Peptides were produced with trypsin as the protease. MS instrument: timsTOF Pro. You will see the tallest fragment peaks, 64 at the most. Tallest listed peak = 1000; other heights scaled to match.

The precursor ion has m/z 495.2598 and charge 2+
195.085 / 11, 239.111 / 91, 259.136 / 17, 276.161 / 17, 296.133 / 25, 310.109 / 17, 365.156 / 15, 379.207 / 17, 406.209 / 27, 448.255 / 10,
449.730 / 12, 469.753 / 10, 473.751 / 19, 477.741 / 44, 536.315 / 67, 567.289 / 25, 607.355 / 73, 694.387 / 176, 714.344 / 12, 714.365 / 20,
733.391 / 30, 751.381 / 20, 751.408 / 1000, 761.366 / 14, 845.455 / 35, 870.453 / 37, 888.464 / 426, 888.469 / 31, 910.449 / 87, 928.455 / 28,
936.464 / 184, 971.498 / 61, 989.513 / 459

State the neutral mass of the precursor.
Multiplying (m/z − 1.00728) by 2 gives a neutral mass of 988.505 Da.

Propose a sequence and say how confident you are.
1. THGSALFTR (firm)

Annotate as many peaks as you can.
239.11 (b2); 259.14 (y2-NH3); 276.16 (y2); 296.13 (b3); 365.16 (b4-H2O); 406.21 (y3-NH3); 536.32 (y4); 567.29 (b6); 607.36 (y5); 694.39 (y6); 714.37 (b7); 733.39 (y7-H2O); 751.41 (y7); 870.45 (y8-H2O); 888.47 (y8); 989.51 (prec)

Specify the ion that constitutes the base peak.
m/z 751.408 is y7: the last 7 residues (GSALFTR), charge 1+.

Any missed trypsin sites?
The peptide contains none.

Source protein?
Polyribonucleotide nucleotidyltransferase (pnp, B8GWZ0), residues 339 to 347.

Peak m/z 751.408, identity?
m/z 751.408 is due to y7, that is, the last 7 residues (GSALFTR), charge 1+.